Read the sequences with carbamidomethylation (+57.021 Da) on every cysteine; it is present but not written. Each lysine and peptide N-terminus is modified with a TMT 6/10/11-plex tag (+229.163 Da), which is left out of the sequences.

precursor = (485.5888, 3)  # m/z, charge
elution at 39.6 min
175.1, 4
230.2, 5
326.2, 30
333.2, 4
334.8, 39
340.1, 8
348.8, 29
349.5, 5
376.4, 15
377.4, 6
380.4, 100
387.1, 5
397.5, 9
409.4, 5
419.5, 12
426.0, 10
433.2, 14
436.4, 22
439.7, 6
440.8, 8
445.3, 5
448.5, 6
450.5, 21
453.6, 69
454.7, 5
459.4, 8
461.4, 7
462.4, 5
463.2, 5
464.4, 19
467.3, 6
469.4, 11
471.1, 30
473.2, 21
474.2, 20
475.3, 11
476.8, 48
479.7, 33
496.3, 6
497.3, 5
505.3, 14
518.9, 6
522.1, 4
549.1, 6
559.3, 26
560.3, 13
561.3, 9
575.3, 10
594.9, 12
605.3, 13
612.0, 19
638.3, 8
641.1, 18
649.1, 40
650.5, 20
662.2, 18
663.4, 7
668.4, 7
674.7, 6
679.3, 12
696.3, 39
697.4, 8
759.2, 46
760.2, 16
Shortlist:
1. SQNHPGWLMR - 99%
Modified residues: only the fixed ones | Chemical formula: C61[13C]4H100N19[15N]O16S | Calculated monoisotopic mass: 1453.7451 Da | Intensity explained: 40% | Backbone bonds with an ion: 8 of 9 | Source protein: Insulin receptor (INSR, P06213)
Interpreted peaks: 175.1 = y1 | 348.8 = b4²⁺ | 380.4 = y6²⁺ or y9³⁺ | 397.5 = b5²⁺ | 426.0 = b6²⁺ | 445.3 = b2 | 479.7 = precursor-H2O³⁺ | 518.9 = b7²⁺ | 559.3 = b3 | 560.3 = b3 M+1 | 575.3 = b8²⁺ | 605.3 = y4 | 641.1 = b9²⁺ | 662.2 = y5 | 663.4 = y5 M+1 | 679.3 = b4-NH3 | 696.3 = b4 | 697.4 = b4 M+1 | 759.2 = y6 | 760.2 = y6 M+1

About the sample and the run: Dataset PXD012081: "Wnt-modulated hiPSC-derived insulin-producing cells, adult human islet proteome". This sample is of Homo sapiens origin. Experimental condition: run type: fraction series; material: hiPSC-derived pancreatic endocrine cells and adult pancreatic islets (mixed in TMT pool); extract: basic pH reversed-phase peptide fraction. For digestion, trypsin was used. The measurements used Orbitrap Fusion as the mass spectrometer and CID for fragmentation. The fragment scans are low resolution (about ±0.5 m/z).